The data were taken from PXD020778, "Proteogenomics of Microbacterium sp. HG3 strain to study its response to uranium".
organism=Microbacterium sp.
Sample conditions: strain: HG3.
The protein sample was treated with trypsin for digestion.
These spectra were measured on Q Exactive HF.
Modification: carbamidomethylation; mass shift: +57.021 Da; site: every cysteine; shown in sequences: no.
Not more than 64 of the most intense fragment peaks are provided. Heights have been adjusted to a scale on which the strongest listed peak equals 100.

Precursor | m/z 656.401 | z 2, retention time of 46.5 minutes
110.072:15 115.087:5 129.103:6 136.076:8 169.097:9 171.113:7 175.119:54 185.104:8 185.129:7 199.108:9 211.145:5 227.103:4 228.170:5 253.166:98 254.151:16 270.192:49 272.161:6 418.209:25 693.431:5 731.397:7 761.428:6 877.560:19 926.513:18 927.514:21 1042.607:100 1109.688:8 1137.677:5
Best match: IRPAIAALAPYR
Estimated confidence: 90%
Mods: none; Elemental formula: C61H102N18O14; Theoretical neutral mass: 1310.7823 Da; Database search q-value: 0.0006; Measured neutral mass: 1310.787 Da; Stretches of unproven order: I1-R2, P3-I5, A6-A9, P10-Y11
Peaks accounted for:
110.072 15 ?
115.087 5 ?
129.103 6 ?
136.076 8 imm(Y)
169.097 9 internal-PA
171.113 7 ?
175.119 54 y1
185.104 8 ?
185.129 7 internal-AI
199.108 9 ?
211.145 5 ?
227.103 4 ?
228.170 5 ?
253.166 98 b2-17
254.151 16 ?
270.192 49 b2
272.161 6 ?
418.209 25 y3-17
693.431 5 ?
731.397 7 ?
761.428 6 y7
877.560 19 b9
926.513 18 ?
927.514 21 ?
1042.607 100 y10
1109.688 8 a11
1137.677 5 b11